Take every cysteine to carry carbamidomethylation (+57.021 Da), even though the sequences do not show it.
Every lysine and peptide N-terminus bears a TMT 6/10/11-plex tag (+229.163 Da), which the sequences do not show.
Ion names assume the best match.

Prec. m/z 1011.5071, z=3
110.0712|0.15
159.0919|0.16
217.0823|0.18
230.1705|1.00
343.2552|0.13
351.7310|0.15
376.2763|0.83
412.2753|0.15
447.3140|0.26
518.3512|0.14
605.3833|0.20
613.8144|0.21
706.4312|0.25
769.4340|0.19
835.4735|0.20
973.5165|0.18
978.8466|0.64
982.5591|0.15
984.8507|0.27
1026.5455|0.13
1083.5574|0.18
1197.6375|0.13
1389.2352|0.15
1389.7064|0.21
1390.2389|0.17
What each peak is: 230.1705: cleaved tag, 376.2763: y1, 978.8466: precursor-H3PO4^3, 447.3140: y2, 706.4312: y5, 613.8144: b9-H3PO4^2, 835.4735: y6, 605.3833: y4, 769.4340: b5-H3PO4, 1083.5574: y19^2, 412.2753: b2-H3PO4, 518.3512: y3, 343.2552: b1, 1197.6375: y9
Sequence: LS(ph)ELDDRADALQAGASQFETSAAK
ID confidence: confident
Modified residues: phosphorylation on S2 | Monoisotopic mass: 3031.4905 Da | Matched intensity: 70% | Bonds covered: 9 of 23 | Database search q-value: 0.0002 | Order not shown by the fragments: S2-D5, D6-A15, S16-F18

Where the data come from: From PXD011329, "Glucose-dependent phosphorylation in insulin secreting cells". Organism of origin: Rattus norvegicus. Conditions of this sample: strain: INS-1E; material: cell lysate; medium: Krebs-Ringer bicarbonate HEPES buffer; extract: TiO2 phosphopeptide-enriched; multiplexed conditions: high glucose 16.7 mM and low glucose 2.5 mM at 5, 30 and 60 min. enzyme=trypsin. Acquired on LTQ Orbitrap Elite.